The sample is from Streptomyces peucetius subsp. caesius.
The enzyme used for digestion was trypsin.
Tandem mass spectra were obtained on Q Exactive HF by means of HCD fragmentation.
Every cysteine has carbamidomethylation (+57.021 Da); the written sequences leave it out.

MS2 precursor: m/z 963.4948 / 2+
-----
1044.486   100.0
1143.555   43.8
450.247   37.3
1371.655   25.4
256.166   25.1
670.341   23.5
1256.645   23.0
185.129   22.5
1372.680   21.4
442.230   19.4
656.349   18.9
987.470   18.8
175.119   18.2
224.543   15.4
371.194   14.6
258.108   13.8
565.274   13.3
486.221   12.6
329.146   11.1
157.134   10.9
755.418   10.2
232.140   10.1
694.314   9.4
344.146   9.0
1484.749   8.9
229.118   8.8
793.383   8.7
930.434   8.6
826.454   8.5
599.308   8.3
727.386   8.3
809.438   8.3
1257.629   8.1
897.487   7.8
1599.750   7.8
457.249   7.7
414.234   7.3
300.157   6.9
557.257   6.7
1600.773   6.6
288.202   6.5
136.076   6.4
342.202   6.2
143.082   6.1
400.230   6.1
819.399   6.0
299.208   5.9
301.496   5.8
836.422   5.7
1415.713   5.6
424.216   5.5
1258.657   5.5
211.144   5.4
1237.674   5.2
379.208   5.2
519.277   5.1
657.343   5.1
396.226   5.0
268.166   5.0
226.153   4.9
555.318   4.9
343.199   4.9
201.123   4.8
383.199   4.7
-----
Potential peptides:
1) IAAADLDLVGGHVEDAFGR (prob. 99%)
Mods: none
Calculated mass: 1924.9643 Da
Precursor error: +5.6 ppm
Explained intensity: 66%
Backbone bonds with an ion: 15 of 18
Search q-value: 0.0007
Source protein: Tetratricopeptide repeat protein (OGH68_25280, A0ABY6IBT1)
Protein positions: 258-276
Protein's organism: Streptomyces peucetius
Observed mass: 1924.975 Da
Stretches of unproven order: I1-A2, A4-D5, G11-H12
Fragment annotation:
- 1044.486: y10
- 1143.555: y11
- 450.247: y4
- 1371.655: y13
- 256.166: b3
- 670.341: b7
- 1256.645: y12
- 185.129: b2
- 442.230: b5
- 987.470: y9
- 175.119: y1
- 371.194: int AADL
- 258.108: int AAD
- 565.274: y5
- 329.146: int AAAD
- 157.134: a2
- 232.140: y2
- 694.314: y6
- 344.146: int DLD
- 1484.749: y14
- 229.118: int DL
- 793.383: y7
- 414.234: a5
- 300.157: int ADL
- 342.202: int LDL
- 143.082: int AA
- 424.216: b5-H2O
- 379.208: y3
- 555.318: b6
- 201.123: int DL-CO